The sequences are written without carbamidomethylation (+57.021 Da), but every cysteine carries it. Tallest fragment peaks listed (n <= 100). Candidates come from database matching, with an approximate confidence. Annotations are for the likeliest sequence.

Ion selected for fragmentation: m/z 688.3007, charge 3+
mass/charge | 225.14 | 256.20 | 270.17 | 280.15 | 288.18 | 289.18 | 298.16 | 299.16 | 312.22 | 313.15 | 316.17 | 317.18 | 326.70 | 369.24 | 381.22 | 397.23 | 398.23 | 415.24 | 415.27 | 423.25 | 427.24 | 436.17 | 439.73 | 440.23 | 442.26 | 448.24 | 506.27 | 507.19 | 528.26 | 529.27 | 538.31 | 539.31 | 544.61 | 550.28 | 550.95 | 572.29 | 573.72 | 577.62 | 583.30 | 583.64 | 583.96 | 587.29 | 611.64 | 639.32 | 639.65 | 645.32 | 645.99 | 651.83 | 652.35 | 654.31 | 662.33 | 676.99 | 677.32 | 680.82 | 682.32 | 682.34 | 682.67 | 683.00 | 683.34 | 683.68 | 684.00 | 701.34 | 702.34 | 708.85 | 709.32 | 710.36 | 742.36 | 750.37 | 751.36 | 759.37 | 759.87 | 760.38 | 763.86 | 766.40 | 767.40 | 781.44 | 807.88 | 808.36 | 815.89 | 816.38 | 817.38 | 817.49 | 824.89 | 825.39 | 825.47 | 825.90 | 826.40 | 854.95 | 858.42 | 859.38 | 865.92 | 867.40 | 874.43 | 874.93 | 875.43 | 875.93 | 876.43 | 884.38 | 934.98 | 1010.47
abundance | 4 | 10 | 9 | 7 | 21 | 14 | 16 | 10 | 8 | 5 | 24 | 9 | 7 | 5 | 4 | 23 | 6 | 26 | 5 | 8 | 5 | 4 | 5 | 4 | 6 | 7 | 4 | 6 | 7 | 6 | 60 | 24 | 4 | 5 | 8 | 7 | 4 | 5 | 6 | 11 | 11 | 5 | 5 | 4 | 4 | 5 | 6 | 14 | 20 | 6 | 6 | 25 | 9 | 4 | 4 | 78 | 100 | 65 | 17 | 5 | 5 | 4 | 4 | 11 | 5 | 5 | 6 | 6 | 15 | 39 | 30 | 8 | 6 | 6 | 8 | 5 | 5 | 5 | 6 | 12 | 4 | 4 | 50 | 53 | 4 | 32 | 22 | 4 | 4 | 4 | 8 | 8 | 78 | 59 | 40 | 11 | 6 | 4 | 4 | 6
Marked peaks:
m/z 312.22: y2 +HR
m/z 538.31: y4 +PE
m/z 652.35: y5 +N
m/z 766.40: y6 +N
m/z 1010.47: y8 +DE
m/z 587.29: y9^2 +Y
m/z 708.85: y11^2 +DK
m/z 759.37: y12^2 +T
m/z 824.89: y13^2 +M
m/z 874.43: y14^2 +V
m/z 583.64: y14^3
m/z 316.17: b2 +EW
m/z 415.24: b3 +V
m/z 423.25: y3-18
m/z 298.16: b2-18
m/z 397.23: b3-18
m/z 528.26: b4-18
m/z 867.40: b14-18^2
m/z 288.18: a2
m/z 682.67: p-18^3
m/z 398.23: b3-18 13C
m/z 539.31: y4 13C
Proposed peptide: EWVMTDKYDENNPEHR
Estimated confidence: 99%
Modifications: none | Molecular formula: C88H127N25O31S | Intensity explained: 40% | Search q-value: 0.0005 | Organism: Saccharomyces cerevisiae | Observed mass: 2061.880 Da | Peptide ends: one end was not made by the enzyme

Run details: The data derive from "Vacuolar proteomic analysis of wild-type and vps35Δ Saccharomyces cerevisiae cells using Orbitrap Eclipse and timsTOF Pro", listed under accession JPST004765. In terms of species, the sample is from Saccharomyces cerevisiae. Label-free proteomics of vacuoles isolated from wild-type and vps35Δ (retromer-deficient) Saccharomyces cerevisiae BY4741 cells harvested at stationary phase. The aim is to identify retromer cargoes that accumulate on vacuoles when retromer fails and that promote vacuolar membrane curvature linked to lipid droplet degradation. Conditions of this sample: strain: BY4741; material: isolated vacuoles; genotype: vps35 deletion; time: stationary phase. Cleavage enzyme: trypsin. Expect fragment mass errors of up to 0.5 m/z.